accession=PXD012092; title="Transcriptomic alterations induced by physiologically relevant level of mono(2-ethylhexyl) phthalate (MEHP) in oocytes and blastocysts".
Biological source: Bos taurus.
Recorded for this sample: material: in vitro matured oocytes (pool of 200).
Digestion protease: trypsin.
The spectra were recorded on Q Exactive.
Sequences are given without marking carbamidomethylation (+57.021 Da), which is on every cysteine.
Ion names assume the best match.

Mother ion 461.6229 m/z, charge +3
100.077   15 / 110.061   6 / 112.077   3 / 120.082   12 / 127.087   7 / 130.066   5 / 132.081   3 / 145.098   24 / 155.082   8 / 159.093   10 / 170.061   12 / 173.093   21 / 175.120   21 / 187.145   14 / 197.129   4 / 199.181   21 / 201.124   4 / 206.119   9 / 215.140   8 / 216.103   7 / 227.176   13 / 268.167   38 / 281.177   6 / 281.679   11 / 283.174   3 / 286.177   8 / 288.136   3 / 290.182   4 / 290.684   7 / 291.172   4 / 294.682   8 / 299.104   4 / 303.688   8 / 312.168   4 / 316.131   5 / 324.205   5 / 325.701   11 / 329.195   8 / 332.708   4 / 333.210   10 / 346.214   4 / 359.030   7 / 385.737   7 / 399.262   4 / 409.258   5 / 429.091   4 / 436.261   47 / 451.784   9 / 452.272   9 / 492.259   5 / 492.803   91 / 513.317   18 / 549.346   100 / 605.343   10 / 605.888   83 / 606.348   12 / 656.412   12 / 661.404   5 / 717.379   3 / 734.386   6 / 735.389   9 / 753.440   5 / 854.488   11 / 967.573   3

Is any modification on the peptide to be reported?
No reportable modification.

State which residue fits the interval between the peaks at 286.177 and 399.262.
The gap amounts to 113.085; the matching residue is leucine or isoleucine (L/I) at residue mass 113.084.

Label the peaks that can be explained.
175.120 y(1) +R, 513.317 y(5), 385.737 y(7)²⁺ +TR, 436.261 y(8)²⁺ +T, 492.803 y(9)²⁺ +I, 549.346 y(10)²⁺ +L, 605.888 y(11)²⁺ +L, 656.412 y(12)²⁺ +T, 173.093 b(2) +AT, 286.177 b(3) +L, 399.262 b(4) +L, 753.440 y(7)-NH3, 854.488 y(8)-NH3, 967.573 y(9)-NH3, 155.082 b(2)-H2O, 268.167 b(3)-H2O, 145.098 a(2), 187.145 int(TL-CO), 197.129 int(TL-H2O), 199.181 int(LL-CO), 215.140 int(TL), 227.176 int(LL)

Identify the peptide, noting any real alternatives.
ATLLITTRPGALR
Conf.: very strong, 99%
Runners-up: none

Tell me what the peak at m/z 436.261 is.
It is y(8)²⁺ at m/z 436.261: the last 8 residues (TTRPGALR), charge 2+.